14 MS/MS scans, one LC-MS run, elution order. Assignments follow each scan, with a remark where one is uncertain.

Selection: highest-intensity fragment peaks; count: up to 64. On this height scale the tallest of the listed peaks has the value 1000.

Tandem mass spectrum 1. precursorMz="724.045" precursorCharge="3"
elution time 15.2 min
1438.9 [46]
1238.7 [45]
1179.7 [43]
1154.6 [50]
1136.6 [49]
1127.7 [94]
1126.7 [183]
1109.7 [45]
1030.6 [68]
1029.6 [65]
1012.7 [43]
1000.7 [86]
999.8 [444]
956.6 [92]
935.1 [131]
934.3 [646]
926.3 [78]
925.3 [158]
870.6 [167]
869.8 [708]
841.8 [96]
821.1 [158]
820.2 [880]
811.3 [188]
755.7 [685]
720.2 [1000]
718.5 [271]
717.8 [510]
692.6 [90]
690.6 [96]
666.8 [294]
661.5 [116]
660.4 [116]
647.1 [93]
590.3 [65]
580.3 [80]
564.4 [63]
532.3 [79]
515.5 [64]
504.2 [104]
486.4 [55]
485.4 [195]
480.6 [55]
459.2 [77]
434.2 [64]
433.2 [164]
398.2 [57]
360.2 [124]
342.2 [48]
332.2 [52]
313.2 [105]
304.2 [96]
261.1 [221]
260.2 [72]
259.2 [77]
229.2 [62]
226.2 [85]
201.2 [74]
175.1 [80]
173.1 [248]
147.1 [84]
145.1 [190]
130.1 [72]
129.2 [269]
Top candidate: TAMEVEAPSKPARTSEPQLK
Estimated confidence: 0.99
Molecular formula: C92H156N26O32S
Organism: Homo sapiens
Observed mass: 2169.113 Da
Residues the ladder does not order: P8-K10, A12-E16, P17-L19
Labelled peaks: 147.1 -> y1; 485.4 -> y4; 1029.6 -> y9; 515.5 -> y9^2; 1126.7 -> y10; 1438.9 -> y13; 720.2 -> y13^2; 755.7 -> y14^2; 820.2 -> y15^2; 869.8 -> y16^2; 580.3 -> y16^3; 934.3 -> y17^2; 999.8 -> y18^2; 666.8 -> y18^3; 690.6 -> y19^3; 173.1 -> b2; 304.2 -> b3; 433.2 -> b4; 532.3 -> b5; 661.5 -> b6; 129.2 -> y1-18; 1109.7 -> y10-17; 925.3 -> y17-18^2; 145.1 -> a2; 504.2 -> y14^3 or a5; 717.8 -> prec-18^3; 434.2 -> b4 M+1; 486.4 -> y4 M+1; 1127.7 -> y10 M+1

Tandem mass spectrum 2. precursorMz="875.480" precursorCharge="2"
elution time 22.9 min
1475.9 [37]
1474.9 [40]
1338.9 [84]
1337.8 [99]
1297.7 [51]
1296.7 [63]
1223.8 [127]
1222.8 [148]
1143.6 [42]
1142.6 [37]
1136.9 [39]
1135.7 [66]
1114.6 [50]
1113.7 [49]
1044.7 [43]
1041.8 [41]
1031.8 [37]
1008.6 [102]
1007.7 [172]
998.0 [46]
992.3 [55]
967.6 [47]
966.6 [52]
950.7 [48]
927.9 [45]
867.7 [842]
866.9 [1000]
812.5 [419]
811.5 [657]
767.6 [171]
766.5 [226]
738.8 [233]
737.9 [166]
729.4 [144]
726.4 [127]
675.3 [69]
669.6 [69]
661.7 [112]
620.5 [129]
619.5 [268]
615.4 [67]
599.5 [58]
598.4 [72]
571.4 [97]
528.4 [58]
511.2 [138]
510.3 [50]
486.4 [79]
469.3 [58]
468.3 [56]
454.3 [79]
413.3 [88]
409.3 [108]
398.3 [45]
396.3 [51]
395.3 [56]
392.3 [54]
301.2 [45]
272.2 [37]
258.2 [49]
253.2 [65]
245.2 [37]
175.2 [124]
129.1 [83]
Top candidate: QFHDSKIKFPLPHR
Estimated confidence: 0.99
Molecular formula: C82H124N24O19
Organism: Homo sapiens
Observed mass: 1748.945 Da
Residues the ladder does not order: I7-K8, P10-L11, P12-H13
Labelled peaks: 175.2 -> y1; 409.3 -> y3; 619.5 -> y5; 766.5 -> y6; 1007.7 -> y8; 1135.7 -> y9; 1222.8 -> y10; 1337.8 -> y11; 669.6 -> y11^2; 1474.9 -> y12; 737.9 -> y12^2; 811.5 -> y13^2; 413.3 -> b3; 528.4 -> b4; 615.4 -> b5; 392.3 -> y3-17; 258.2 -> b2-18; 395.3 -> b3-18; 510.3 -> b4-18; 511.2 -> b4-17; 598.4 -> b5-17; 726.4 -> b6-17; 966.6 -> b8-18; 1113.7 -> b9-18; 1114.6 -> b9-17; 866.9 -> prec-18^2; 620.5 -> y5 M+1; 1008.6 -> y8 M+1; 1136.9 -> y9 M+1; 1223.8 -> y10 M+1; 1338.9 -> y11 M+1; 1475.9 -> y12 M+1

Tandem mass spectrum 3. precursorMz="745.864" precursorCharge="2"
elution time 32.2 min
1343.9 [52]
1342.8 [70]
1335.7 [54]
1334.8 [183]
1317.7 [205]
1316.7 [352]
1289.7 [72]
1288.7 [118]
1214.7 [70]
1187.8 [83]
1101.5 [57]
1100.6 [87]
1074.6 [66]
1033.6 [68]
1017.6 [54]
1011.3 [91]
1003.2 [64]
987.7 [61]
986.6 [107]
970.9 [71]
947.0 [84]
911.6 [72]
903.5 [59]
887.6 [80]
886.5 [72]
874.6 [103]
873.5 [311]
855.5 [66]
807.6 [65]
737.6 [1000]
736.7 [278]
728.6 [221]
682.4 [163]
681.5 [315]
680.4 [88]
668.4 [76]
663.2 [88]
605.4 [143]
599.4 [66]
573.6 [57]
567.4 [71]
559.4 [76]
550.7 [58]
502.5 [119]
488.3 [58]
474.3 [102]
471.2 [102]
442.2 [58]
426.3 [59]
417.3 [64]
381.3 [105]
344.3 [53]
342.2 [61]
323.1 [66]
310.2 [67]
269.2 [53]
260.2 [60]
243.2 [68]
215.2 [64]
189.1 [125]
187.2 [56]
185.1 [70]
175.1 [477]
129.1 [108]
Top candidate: MGANNLERMGLER
Estimated confidence: 0.99
Molecular formula: C59H103N21O20S2
Organism: Homo sapiens
Observed mass: 1489.713 Da
Residues the ladder does not order: L6-E7
Labelled peaks: 175.1 -> y1; 417.3 -> y3; 474.3 -> y4; 605.4 -> y5; 381.3 -> y6^2; 502.5 -> y8^2; 559.4 -> y9^2; 680.4 -> y12^2; 189.1 -> b2; 260.2 -> b3; 488.3 -> b5; 886.5 -> b8; 1017.6 -> b9; 1074.6 -> b10; 1187.8 -> b11; 1316.7 -> b12; 873.5 -> y7-17; 986.6 -> y8-17; 1100.6 -> y9-17; 1214.7 -> y10-17; 471.2 -> b5-17; 1288.7 -> a12; 736.7 -> prec-18^2; 874.6 -> y7-17 M+1; 987.7 -> y8-17 M+1; 1101.5 -> y9-17 M+1; 1317.7 -> b12 M+1

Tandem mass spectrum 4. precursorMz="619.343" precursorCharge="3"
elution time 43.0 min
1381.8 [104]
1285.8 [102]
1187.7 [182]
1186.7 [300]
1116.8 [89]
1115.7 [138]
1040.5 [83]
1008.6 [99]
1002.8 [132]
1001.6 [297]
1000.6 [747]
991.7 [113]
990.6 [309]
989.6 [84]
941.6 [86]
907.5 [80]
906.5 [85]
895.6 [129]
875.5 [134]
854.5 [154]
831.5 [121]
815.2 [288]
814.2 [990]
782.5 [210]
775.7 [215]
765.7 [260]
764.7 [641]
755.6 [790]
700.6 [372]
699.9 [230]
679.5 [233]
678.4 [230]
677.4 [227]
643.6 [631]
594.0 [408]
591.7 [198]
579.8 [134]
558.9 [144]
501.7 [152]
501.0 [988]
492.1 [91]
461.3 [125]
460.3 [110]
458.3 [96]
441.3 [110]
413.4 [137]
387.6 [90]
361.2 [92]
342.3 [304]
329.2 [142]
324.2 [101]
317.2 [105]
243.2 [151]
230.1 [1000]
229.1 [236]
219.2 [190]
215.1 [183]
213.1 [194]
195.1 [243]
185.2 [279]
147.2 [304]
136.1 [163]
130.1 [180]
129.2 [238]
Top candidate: TQVELVADPETRTVAVK
Estimated confidence: 0.99
Molecular formula: C80H138N22O28
Organism: Homo sapiens
Observed mass: 1855.007 Da
Residues the ladder does not order: T1-Q2, P9-V14, A15-V16
Labelled peaks: 147.2 -> y1; 317.2 -> y3; 1000.6 -> y9; 501.0 -> y9^2; 1115.7 -> y10; 1186.7 -> y11; 594.0 -> y11^2; 1285.8 -> y12; 643.6 -> y12^2; 699.9 -> y13^2; 764.7 -> y14^2; 814.2 -> y15^2; 230.1 -> b2; 329.2 -> b3; 458.3 -> b4; 129.2 -> y1-18; 229.1 -> y2-17; 755.6 -> y14-18^2; 213.1 -> b2-17; 441.3 -> b4-17; 1001.6 -> y9 M+1; 1116.8 -> y10 M+1; 1187.7 -> y11 M+1

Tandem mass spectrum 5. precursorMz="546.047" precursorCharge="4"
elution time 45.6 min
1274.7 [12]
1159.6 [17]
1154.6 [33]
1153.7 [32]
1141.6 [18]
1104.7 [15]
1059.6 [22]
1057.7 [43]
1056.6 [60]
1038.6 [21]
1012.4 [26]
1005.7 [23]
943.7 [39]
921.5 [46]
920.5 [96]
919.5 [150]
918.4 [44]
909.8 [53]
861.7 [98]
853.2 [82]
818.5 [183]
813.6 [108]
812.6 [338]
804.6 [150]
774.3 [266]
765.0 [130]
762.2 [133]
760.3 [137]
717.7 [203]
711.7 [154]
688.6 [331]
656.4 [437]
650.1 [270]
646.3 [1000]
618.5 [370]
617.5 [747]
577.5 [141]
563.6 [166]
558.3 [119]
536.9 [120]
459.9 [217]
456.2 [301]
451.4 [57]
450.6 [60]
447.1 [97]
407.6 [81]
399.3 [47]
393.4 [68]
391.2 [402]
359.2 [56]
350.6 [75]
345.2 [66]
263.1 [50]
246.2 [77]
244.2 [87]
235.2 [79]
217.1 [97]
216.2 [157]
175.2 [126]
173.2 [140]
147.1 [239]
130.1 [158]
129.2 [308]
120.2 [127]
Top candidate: TNLYIRGLPPHTTDQDLVK
Estimated confidence: 0.99
Molecular formula: C97H157N27O30
Organism: Homo sapiens
Observed mass: 2180.159 Da
Residues the ladder does not order: T1-N2, L3-P9, T12-L17
Labelled peaks: 147.1 -> y1; 246.2 -> y2; 919.5 -> y8; 1056.6 -> y9; 1153.7 -> y10; 577.5 -> y10^2; 656.4 -> y17^3; 216.2 -> b2; 563.6 -> b10^2; 646.3 -> b17^3; 129.2 -> y1-18; 1038.6 -> y9-18; 818.5 -> y7 or b7; 920.5 -> y8 M+1; 1057.7 -> y9 M+1

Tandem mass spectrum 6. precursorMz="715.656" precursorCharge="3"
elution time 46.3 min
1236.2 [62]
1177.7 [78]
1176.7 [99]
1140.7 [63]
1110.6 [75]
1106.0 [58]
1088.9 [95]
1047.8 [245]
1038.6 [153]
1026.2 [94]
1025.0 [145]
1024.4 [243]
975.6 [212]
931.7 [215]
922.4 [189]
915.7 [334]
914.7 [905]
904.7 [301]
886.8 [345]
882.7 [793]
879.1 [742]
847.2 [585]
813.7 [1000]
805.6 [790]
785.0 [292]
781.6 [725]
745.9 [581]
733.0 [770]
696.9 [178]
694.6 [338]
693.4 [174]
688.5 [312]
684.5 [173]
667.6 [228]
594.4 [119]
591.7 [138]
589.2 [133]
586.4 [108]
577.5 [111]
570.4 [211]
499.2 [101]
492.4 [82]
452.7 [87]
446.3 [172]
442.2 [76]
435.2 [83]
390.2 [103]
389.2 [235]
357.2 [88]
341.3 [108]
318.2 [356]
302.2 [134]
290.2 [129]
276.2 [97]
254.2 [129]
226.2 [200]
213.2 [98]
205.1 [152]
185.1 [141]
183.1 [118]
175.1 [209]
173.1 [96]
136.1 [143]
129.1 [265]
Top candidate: M(+15.99)GLAMGGGGGASFDRAIEM(+15.99)ER
Estimated confidence: 0.90
Next best: M(+15.99)GLAM(+15.99)GGGGGASFDRAIEMER (0.05)
The peaks do not settle the modification site.
Molecular formula: C86H141N27O31S3
Organism: Homo sapiens
Observed mass: 2143.946 Da
Residues the ladder does not order: M1-G2, G7-F13, D14-A16, I17-E18, M19-E20
Labelled peaks (best match): 175.1 -> y1; 226.2 -> y3^2; 693.4 -> y5; 785.0 -> y15^2; 813.7 -> y16^2; 879.1 -> y17^2; 586.4 -> y17^3; 914.7 -> y18^2; 205.1 -> b2; 318.2 -> b3; 389.2 -> b4; 1110.6 -> b13; 290.2 -> a3

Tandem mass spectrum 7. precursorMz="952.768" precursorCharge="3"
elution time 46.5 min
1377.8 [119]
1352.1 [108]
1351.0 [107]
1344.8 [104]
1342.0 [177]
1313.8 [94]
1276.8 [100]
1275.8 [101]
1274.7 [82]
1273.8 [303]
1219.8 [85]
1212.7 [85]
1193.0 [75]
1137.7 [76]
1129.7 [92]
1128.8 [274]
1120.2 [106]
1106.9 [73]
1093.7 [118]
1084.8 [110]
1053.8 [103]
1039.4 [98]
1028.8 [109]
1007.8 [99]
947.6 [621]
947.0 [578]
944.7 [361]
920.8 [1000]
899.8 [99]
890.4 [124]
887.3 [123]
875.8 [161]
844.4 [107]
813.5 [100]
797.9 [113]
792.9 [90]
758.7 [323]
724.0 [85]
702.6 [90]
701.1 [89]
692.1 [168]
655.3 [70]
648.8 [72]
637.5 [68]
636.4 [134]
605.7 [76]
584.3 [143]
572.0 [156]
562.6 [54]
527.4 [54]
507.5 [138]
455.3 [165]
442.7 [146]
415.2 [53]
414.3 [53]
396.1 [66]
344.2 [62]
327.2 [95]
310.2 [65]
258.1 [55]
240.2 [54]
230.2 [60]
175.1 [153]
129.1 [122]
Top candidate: (-17.03)-QSQQEAEEEEREEEEEAQIIQRR
Estimated confidence: 0.99
Molecular formula: C114H182N36O50
Organism: Homo sapiens
Observed mass: 2855.282 Da
Residues the ladder does not order: Q1-Q3, E10-E12, E16-A17, Q18-I20, Q21-R22
Labelled peaks: 175.1 -> y1; 230.2 -> y3^2; 813.5 -> y6; 507.5 -> y8^2; 572.0 -> y9^2; 636.4 -> y10^2; 701.1 -> y11^2; 605.7 -> y14^3; 648.8 -> y15^3; 758.7 -> y18^3; 844.4 -> y20^3; 327.2 -> b3; 455.3 -> b4; 584.3 -> b5; 655.3 -> b6; 1342.0 -> b22^2; 310.2 -> b3-17; 692.1 -> y11-18^2 or y16^3; 947.0 -> prec-18^3

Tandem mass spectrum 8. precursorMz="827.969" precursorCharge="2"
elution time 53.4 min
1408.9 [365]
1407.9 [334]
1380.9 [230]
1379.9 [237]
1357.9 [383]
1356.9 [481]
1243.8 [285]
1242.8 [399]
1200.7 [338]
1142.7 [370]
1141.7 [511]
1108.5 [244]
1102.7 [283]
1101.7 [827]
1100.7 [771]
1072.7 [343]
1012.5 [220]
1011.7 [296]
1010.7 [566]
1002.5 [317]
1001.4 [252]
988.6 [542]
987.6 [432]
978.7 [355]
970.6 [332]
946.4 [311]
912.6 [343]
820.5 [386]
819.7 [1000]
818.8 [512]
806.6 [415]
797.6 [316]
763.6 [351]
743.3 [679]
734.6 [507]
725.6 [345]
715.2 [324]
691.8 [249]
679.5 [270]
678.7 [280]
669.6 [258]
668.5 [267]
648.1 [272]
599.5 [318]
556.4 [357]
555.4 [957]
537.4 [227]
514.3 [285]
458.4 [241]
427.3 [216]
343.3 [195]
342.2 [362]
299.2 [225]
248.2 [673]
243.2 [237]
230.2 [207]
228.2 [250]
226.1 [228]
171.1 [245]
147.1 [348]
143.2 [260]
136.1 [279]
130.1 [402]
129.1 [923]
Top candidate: GLQNTMSVRLPPITK
Estimated confidence: 0.99
Molecular formula: C72H127N21O21S
Organism: Homo sapiens
Observed mass: 1653.923 Da
Residues the ladder does not order: G1-L2, S7-R9
Labelled peaks: 147.1 -> y1; 248.2 -> y2; 458.4 -> y4; 555.4 -> y5; 668.5 -> y6; 1010.7 -> y9; 1141.7 -> y10; 1242.8 -> y11; 1356.9 -> y12; 743.3 -> y13^2; 171.1 -> b2; 299.2 -> b3; 514.3 -> b5; 987.6 -> b9; 1100.7 -> b10; 599.5 -> b11^2; 648.1 -> b12^2; 1407.9 -> b13; 129.1 -> y1-18; 230.2 -> y2-18; 537.4 -> y5-18; 143.2 -> a2; 1379.9 -> a13; 818.8 -> prec-18^2; 556.4 -> y5 M+1; 1011.7 -> y9 M+1; 1142.7 -> y10 M+1; 1243.8 -> y11 M+1; 1357.9 -> y12 M+1; 1408.9 -> b13 M+1

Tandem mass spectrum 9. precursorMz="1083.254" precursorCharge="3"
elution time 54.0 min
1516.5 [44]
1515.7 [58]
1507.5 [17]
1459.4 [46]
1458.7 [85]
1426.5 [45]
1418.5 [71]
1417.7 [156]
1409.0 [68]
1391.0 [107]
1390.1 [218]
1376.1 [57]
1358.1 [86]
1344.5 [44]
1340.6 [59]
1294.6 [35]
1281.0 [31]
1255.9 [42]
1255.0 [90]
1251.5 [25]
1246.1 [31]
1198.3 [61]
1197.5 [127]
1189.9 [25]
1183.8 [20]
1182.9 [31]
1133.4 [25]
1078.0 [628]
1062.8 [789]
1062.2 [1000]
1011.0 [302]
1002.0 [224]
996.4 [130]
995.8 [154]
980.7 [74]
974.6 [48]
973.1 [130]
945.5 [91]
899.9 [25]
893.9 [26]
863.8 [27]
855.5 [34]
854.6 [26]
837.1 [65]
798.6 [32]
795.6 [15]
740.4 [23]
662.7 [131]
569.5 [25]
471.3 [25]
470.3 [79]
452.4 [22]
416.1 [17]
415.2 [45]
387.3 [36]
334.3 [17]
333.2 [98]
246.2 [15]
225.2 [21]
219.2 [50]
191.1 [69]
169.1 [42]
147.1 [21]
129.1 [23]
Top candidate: M(+15.99)APVPLDDSNRPASLTKDRLLASTLVHSVK
Estimated confidence: 0.90
Molecular formula: C140H239N41O45S
Organism: Homo sapiens
Observed mass: 3246.740 Da
Residues the ladder does not order: M1-A2, P3-V4, P5-D7, S9-D18, R19-A22, S23-L25
Labelled peaks: 147.1 -> y1; 246.2 -> y2; 333.2 -> y3; 470.3 -> y4; 569.5 -> y5; 662.7 -> y12^2; 1197.5 -> y22^2; 798.6 -> y22^3; 1255.0 -> y23^2; 1417.7 -> y26^2; 945.5 -> y26^3; 1515.7 -> y28^2; 1011.0 -> y28^3; 219.2 -> b2; 415.2 -> b4; 740.4 -> b7; 855.5 -> b8; 1189.9 -> b22^2; 1390.1 -> b26^2; 1458.7 -> b27^2; 1002.0 -> b28^3; 129.1 -> y1-18; 452.4 -> y4-18; 995.8 -> b28-18^3; 191.1 -> a2; 387.3 -> a4; 416.1 -> b4 M+1

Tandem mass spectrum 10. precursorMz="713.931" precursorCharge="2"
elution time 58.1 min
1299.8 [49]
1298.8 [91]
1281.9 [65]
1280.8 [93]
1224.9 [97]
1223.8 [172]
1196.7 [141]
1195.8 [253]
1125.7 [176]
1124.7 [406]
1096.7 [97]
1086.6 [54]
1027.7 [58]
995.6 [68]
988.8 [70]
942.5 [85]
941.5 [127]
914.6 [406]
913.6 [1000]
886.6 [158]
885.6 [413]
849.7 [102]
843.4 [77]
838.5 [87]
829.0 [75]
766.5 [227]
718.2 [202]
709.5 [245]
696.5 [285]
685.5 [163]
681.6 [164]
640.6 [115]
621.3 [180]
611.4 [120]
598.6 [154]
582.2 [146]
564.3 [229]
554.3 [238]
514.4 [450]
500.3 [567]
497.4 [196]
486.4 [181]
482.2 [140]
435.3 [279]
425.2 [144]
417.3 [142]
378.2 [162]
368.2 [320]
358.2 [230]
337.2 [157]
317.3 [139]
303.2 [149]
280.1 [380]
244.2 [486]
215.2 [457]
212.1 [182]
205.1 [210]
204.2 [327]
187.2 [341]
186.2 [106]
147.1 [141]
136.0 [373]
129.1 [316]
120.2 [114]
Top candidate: AIRVGVIGFPNVGK
Estimated confidence: 0.99
Molecular formula: C66H111N19O16
Organism: Homo sapiens
Observed mass: 1425.847 Da
Residues the ladder does not order: A1-R3, V4-G5, V6-I7
Labelled peaks: 147.1 -> y1; 204.2 -> y2; 303.2 -> y3; 417.3 -> y4; 514.4 -> y5; 1086.6 -> y11; 497.4 -> b5; 709.5 -> b7; 766.5 -> b8; 913.6 -> b9; 1124.7 -> b11; 1223.8 -> b12; 1280.8 -> b13; 129.1 -> y1-18; 186.2 -> y2-18; 187.2 -> y2-17; 681.6 -> a7; 1195.8 -> a12; 120.2 -> F immonium; 914.6 -> b9 M+1; 1125.7 -> b11 M+1; 1224.9 -> b12 M+1; 1281.9 -> b13 M+1

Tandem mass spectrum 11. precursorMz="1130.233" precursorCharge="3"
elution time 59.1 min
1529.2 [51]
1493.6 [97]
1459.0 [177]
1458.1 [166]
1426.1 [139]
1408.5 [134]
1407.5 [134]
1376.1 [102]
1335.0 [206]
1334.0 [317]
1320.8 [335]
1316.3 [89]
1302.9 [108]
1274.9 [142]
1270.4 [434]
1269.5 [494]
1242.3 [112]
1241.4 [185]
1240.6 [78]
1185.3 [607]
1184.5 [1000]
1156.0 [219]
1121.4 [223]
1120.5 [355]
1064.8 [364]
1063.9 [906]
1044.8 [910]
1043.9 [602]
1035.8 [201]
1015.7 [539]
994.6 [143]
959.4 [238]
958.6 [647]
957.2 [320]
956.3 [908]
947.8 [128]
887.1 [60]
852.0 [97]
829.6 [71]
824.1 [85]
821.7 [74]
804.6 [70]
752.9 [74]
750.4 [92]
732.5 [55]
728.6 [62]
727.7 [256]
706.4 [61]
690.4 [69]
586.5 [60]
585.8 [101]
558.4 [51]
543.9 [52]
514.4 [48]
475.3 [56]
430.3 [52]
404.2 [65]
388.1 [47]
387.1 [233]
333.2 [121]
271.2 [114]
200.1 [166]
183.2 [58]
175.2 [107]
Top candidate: FGQAATM(+15.99)EGIGAIGGTPPAFNRAAPGAEFAPNKR
Estimated confidence: 0.99
Molecular formula: C149H230N44O45S
Organism: Homo sapiens
Observed mass: 3387.677 Da
Residues the ladder does not order: F1-Q3, G15-T16, P17-A24, P25-E28, F29-A30, P31-K33
Labelled peaks: 175.2 -> y1; 514.4 -> y4; 732.5 -> y6; 543.9 -> y10^2; 956.3 -> y18^2; 690.4 -> y20^3; 1063.9 -> y21^2; 1120.5 -> y22^2; 1156.0 -> y23^2; 1184.5 -> y24^2; 1240.6 -> y25^2; 1269.5 -> y26^2; 1334.0 -> y27^2; 1407.5 -> y28^2; 1458.1 -> y29^2; 1493.6 -> y30^2; 1529.2 -> y31^2; 333.2 -> b3; 404.2 -> b4; 475.3 -> b5; 387.1 -> b4-17; 558.4 -> b6-18; 706.4 -> b7-17; 388.1 -> b4-17 M+1

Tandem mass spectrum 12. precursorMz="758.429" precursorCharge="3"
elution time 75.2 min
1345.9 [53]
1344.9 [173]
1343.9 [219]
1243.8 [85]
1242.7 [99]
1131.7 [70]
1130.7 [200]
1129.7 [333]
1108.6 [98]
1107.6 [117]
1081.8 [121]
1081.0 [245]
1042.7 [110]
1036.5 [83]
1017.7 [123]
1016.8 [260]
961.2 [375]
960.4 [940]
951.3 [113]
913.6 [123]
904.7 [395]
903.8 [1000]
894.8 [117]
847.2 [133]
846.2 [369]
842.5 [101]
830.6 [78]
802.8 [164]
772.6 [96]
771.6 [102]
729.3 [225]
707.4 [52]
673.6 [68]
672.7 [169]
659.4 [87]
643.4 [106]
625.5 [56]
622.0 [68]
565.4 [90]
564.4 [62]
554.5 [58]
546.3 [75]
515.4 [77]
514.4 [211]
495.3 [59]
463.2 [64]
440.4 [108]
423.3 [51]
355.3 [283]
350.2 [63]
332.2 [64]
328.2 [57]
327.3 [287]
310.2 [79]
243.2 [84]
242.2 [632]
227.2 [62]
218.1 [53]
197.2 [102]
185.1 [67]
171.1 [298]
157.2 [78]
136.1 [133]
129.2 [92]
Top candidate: LGALLDSFITISEAAKEPAKAK
Estimated confidence: 0.99
Molecular formula: C103H173N25O32
Organism: Homo sapiens
Observed mass: 2272.265 Da
Residues the ladder does not order: P18-K20, A21-K22
Labelled peaks: 218.1 -> y2; 514.4 -> y5; 643.4 -> y6; 771.6 -> y7; 842.5 -> y8; 913.6 -> y9; 1042.7 -> y10; 1129.7 -> y11; 1242.7 -> y12; 622.0 -> y12^2; 1343.9 -> y13; 672.7 -> y13^2; 729.3 -> y14^2; 802.8 -> y15^2; 846.2 -> y16^2; 903.8 -> y17^2; 960.4 -> y18^2; 1016.8 -> y19^2; 1081.0 -> y21^2; 171.1 -> b2; 242.2 -> b3; 355.3 -> b4; 129.2 -> y1-18; 625.5 -> y6-18; 707.4 -> b14-18^2; 327.3 -> a4; 440.4 -> a5; 565.4 -> y11^2 or b6-18; 515.4 -> y5 M+1; 1130.7 -> y11 M+1; 1243.8 -> y12 M+1; 1344.9 -> y13 M+1

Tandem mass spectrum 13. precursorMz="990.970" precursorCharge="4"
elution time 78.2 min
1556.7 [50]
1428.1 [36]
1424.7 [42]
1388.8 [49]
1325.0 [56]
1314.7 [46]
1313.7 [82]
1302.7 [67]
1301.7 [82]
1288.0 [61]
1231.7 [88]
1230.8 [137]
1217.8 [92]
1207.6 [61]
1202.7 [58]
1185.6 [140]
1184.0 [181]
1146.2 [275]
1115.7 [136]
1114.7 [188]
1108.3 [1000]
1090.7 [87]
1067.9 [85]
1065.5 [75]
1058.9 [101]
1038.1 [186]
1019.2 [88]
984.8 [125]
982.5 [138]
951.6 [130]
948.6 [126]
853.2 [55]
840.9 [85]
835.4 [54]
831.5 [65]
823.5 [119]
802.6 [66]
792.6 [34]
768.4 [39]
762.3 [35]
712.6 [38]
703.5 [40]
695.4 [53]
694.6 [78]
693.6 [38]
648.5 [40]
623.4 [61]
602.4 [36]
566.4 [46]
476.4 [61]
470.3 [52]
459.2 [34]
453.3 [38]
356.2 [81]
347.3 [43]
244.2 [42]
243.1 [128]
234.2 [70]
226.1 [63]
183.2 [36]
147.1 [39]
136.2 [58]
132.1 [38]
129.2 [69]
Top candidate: GDYFRYLSEVASGDNKQTTVSNSQQAYQEAFEISK
Estimated confidence: 0.99
Molecular formula: C172H258N46O62
Organism: Homo sapiens
Observed mass: 3959.851 Da
Residues the ladder does not order: G1-Y6, L7-E9, S12-S23
Labelled peaks: 147.1 -> y1; 234.2 -> y2; 347.3 -> y3; 476.4 -> y4; 623.4 -> y5; 694.6 -> y6; 823.5 -> y7; 951.6 -> y8; 1114.7 -> y9; 1185.6 -> y10; 1313.7 -> y11; 802.6 -> b6; 566.4 -> b9^2; 1230.8 -> b10; 1301.7 -> b11; 840.9 -> b23^3; 1325.0 -> b24^2; 129.2 -> y1-18; 136.2 -> Y immonium; 1115.7 -> y9 M+1; 1231.7 -> b10 M+1; 1302.7 -> b11 M+1; 1314.7 -> y11 M+1

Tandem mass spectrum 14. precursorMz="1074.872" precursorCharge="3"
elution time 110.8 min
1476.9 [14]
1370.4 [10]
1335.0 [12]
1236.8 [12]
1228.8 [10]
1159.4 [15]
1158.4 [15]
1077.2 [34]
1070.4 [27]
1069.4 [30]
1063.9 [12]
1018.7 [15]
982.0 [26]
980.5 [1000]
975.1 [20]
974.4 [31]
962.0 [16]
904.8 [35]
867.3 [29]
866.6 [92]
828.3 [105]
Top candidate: AVDPEDDFQREMSFYRQAQAAVLAVLPR
Estimated confidence: 0.60
Next best: something unlisted (0.40)
Observed mass: 3221.594 Da
Labelled peaks: 866.6 -> y22^3; 904.8 -> y23^3

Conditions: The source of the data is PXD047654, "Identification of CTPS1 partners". Sample: Homo sapiens. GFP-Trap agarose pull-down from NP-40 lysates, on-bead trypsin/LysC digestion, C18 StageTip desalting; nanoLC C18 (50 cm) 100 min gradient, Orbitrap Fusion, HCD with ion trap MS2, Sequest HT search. Recorded for this sample: strain: HEK293T; material: cells; extract: GFP-Trap immunoprecipitate, on-bead tryptic digest. The protein sample was treated with trypsin for digestion. Fragmentation by HCD; spectra measured on Orbitrap Fusion. Fragment masses are of low resolution, good to about 0.5 m/z.